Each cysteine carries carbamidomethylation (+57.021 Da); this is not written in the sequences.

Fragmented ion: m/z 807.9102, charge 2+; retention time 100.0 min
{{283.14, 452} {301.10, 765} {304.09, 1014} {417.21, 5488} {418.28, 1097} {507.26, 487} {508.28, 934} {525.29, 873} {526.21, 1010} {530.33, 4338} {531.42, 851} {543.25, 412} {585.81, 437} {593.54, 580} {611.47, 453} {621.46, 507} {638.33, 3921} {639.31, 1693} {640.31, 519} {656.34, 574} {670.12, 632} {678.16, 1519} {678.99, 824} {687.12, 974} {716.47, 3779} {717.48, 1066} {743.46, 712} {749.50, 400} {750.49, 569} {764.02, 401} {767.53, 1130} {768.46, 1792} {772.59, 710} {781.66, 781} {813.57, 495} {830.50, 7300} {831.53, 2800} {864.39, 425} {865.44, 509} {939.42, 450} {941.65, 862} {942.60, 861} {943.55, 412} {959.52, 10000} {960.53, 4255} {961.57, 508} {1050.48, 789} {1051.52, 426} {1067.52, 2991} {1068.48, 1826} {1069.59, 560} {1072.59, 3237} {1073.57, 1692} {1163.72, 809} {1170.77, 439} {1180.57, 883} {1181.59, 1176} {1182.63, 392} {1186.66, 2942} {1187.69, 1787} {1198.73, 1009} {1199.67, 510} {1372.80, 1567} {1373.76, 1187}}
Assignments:
- 304.09: y2
- 417.21: y3
- 530.33: y4
- 716.47: y5
- 830.50: y6
- 959.52: y7
- 1072.59: y8
- 1186.66: y9
- 1372.80: y11
- 687.12: y11(2+)
- 743.46: y12(2+)
- 543.25: b5
- 656.34: b6
- 1198.73: b10
- 813.57: y6-NH3
- 283.14: b3-NH3
- 525.29: b5-H2O
- 526.21: b5-NH3
- 638.33: b6-H2O
- 768.46: b7-NH3
- 1067.52: b9-H2O
- 1180.57: b10-H2O
- 1181.59: b10-NH3
- 418.28: y3 13C
- 531.42: y4 13C
- 717.48: y5 13C
- 831.53: y6 13C
- 960.53: y7 13C
- 1073.57: y8 13C
- 1182.63: b10-NH3 13C
- 1187.69: y9 13C
- 1199.67: b10 13C
- 1373.76: y11 13C
Rank 1: EIGENLENWILER
How sure: near certain
Modified residues: none
Molecular formula: C71H111N19O24
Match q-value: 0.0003
From protein: DUF2130 domain-containing protein (mhp285, Q601B7)
Position in protein: 272-284
Measured neutral mass: 1613.806 Da

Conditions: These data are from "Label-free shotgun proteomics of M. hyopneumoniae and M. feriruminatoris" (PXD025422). Organisms in this study: Mesomycoplasma hyopneumoniae 232 and Mycoplasma feriruminatoris. Recorded for this sample: strain: 232; material: cells; medium: Hayflick medium without glucose with 0.5% sodium pyruvate; time: 48 h growth. The sample was digested using trypsin. Instrument: LTQ Orbitrap Velos, CID. Fragment tolerance: 0.5 m/z.